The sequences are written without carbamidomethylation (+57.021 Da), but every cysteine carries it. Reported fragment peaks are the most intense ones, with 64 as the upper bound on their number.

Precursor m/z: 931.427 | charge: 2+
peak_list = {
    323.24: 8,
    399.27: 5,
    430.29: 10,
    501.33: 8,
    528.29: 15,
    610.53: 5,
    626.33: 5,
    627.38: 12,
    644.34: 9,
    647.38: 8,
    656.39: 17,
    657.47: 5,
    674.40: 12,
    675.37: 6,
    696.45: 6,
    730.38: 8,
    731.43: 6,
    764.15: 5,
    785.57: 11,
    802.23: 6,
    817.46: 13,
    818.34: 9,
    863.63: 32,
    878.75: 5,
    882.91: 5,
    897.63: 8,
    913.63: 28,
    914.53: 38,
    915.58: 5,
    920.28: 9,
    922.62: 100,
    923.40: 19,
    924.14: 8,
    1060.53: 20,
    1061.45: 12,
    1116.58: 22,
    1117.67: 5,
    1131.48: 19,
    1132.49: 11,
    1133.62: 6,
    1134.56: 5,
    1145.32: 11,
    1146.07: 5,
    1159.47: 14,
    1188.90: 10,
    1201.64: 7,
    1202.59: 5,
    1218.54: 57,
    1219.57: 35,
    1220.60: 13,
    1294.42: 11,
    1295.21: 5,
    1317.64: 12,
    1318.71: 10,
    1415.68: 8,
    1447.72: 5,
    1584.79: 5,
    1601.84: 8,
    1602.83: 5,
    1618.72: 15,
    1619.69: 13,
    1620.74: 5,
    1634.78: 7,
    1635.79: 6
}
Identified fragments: y3 +WPK (430.29), y4 +A (501.33), y6 +ND (730.38), y7 +S (817.46), y9 +EN (1060.53), y10 +A (1131.48), y11 +S (1218.54), y12 +V (1317.64), y15 +GME (1634.78), b6 (644.34), b15 (1618.72), y11-NH3 (1201.64), b4-NH3 (399.27), b5-NH3 (528.29), b6-H2O (626.33), b6-NH3 (627.38), b14-NH3 (1415.68), p-H2O++ (922.62), y7 13C (818.34), y9 13C (1061.45), y11-NH3 13C (1202.59), y11 13C (1219.57), y12 13C (1318.71), b15 13C (1619.69), y15 13C (1635.79)
Ranked matches:
1. QVGMEVSAENSNDAWPK, 99%
Theoretical neutral mass: 1860.8312 Da
Cleavages seen: 10 of 16
Observed mass: 1860.839 Da
Order not fixed by the main ion series: Q1-V2, G3-E5, E9-N10, N12-D13, P16-K17

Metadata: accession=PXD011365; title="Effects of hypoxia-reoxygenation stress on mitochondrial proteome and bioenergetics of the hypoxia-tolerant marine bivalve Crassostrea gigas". Organism: Magallana gigas. Sample conditions: material: gill mitochondria; extract: phosphoprotein-enriched mitochondrial proteins. Digestion of the proteins employed trypsin. The fragmentation method was CID. Low-resolution MS/MS; allow 0.5 m/z on fragment masses.